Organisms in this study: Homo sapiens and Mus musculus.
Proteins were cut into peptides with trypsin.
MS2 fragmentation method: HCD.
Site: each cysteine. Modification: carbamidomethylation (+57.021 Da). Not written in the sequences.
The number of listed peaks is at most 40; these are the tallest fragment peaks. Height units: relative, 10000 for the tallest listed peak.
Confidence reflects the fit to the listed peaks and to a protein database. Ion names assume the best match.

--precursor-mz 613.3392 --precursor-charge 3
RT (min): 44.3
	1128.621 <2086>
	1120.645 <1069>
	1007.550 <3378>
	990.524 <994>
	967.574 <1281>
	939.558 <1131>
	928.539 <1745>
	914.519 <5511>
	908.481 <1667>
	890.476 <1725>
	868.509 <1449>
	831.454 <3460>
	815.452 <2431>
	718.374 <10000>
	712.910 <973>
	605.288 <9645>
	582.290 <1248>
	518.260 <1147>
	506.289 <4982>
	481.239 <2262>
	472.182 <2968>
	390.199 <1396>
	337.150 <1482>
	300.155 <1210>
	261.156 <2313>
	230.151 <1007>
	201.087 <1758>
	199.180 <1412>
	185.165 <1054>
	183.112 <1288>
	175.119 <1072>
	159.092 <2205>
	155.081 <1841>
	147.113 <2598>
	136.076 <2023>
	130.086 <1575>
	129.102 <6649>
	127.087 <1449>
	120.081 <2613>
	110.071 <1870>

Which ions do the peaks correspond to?
y1	147.113
y3	261.156
y4	390.199
y5	518.260
y6	605.288
y7	718.374
y8	831.454
y11	1128.621
b5	481.239
b6	582.290
b9	908.481
b10	1007.550
b11	1120.645
y1-H2O	129.102
y1-NH3	130.086
b9-H2O	890.476
b10-NH3	990.524
a2	183.112
TK internal	230.151

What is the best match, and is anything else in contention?
[Gln->pyro-Glu]-QVGNVTKPTVIISQEGGK (99%)

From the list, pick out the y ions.
y1, y3, y4, y5, y6, y7, y8 and y11.